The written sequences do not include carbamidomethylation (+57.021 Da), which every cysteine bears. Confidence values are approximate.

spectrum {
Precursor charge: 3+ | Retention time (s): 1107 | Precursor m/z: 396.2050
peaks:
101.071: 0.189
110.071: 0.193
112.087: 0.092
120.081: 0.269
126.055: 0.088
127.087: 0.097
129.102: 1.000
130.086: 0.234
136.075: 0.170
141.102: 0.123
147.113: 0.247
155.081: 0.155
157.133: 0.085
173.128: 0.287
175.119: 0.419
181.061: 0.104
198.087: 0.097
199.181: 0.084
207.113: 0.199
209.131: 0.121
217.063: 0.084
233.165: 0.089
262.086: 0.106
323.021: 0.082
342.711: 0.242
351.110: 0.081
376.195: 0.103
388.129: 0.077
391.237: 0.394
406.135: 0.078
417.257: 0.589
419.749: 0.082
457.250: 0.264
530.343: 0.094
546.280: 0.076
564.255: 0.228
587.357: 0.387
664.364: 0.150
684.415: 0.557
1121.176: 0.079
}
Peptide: M[+15.9949]NSGPPGLGGKR (very high)
Modifications: oxidation on M1
Precursor error: +0.6 ppm
Explained intensity: 41%
Protein match: Ribosome biogenesis regulatory protein homolog (RRS1, Q15050)
Protein positions: 342-353
Protein's organism: Homo sapiens
Neutral mass: 1185.593 Da
Order taken from the database: M1-N2, G9-K11
Fragment matches: 112.087 imm R-NH3, 175.119 y1+, 198.087 b2-CH4SO+, 209.131 y4++, 262.086 b2+, 342.711 y7++, 388.129 b4-H2O+, 391.237 y8++, 406.135 b4+, 417.257 y4+, 419.749 y9++, 530.343 y5+, 587.357 y6+, 684.415 y7+

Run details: The origin of the sample is Homo sapiens. Enzymatic digestion was performed using trypsin. Precursors were fragmented using HCD; instrument: Orbitrap Exploris 240.